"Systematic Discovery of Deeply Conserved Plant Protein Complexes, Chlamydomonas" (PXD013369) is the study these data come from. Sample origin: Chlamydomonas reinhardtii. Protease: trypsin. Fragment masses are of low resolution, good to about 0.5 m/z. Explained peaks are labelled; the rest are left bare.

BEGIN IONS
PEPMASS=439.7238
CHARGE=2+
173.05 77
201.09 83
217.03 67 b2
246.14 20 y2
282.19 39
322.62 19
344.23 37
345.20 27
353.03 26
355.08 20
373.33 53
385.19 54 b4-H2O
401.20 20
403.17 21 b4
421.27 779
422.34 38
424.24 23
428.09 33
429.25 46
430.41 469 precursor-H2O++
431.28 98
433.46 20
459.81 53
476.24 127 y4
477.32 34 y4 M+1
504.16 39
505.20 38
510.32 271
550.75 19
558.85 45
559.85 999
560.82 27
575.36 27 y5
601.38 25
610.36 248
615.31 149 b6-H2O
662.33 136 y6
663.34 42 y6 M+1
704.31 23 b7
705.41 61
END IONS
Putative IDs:
  TDSVMVAR: 99%
Monoisotopic mass: 877.4328 Da
Share of listed intensity explained: 26%
Bond coverage: 5 of 7
Observed mass: 877.433 Da
Order not fixed by the main ion series: T1-D2, M5-V6